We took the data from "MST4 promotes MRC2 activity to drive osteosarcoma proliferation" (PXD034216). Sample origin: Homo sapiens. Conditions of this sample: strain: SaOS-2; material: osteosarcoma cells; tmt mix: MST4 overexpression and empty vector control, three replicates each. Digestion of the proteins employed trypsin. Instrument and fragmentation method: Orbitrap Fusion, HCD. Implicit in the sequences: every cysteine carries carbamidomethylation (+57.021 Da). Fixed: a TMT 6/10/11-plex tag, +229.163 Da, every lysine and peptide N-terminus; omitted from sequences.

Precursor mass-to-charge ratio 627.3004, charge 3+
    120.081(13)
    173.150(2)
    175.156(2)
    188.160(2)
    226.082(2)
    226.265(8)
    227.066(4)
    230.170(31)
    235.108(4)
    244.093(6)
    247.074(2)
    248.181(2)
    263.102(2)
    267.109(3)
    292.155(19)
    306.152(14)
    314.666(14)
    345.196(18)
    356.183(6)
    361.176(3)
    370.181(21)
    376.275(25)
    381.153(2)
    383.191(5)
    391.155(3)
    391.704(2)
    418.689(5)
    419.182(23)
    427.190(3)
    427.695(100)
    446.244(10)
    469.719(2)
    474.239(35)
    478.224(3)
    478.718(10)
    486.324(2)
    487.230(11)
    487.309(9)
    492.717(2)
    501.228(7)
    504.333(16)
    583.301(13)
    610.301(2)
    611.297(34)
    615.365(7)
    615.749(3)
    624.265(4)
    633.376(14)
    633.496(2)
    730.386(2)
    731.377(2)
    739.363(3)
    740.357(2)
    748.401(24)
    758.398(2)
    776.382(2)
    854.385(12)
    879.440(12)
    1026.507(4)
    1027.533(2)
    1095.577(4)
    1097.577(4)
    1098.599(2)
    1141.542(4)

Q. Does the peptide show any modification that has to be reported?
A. Nope.

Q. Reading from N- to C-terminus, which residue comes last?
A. K, that is, lysine.

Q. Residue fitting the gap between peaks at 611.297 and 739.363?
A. A gap of 128.066 fits glutamine (Q), residue mass 128.059.

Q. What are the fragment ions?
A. y1 (376.275), y2 (504.333), y3 (633.376), y4 (748.401), y5 (879.440), y6 (1026.507), y7 (1141.542), b1 (345.196), b2 (474.239), b3 (611.297), b3^2 (306.152), b4 (739.363), b4^2 (370.181), b5 (854.385), b5^2 (427.695), b6^2 (501.228), b8^2 (624.265), y2-H2O (486.324), y2-NH3 (487.309), y3-H2O (615.365), y4-H2O (730.386), y4-NH3 (731.377), b4-H2O^2 (361.176), b5-H2O^2 (418.689), b5-NH3^2 (419.182), b6-NH3^2 (492.717), b8-NH3^2 (615.749), a2 (446.244), a3 (583.301), internal-DF-CO (235.108), internal-QD (244.093), internal-MD (247.074), internal-DF (263.102), internal-EH (267.109), internal-HQD (381.153), Imm-F (120.081), tag ion (230.170)

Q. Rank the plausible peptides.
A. DEHQDFMDEQK 99%

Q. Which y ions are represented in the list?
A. y1, y2, y3, y4, y5, y6 and y7.

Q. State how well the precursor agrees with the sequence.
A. The expected m/z is 627.3014, making the error -1.6 ppm.

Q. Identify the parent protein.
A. Small ribosomal subunit protein mS33 (MRPS33, Q9Y291), residues 73 to 83.

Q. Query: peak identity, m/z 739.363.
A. m/z: 739.363 | Ion: b4 | Description: the first 4 residues (DEHQ), charge 1+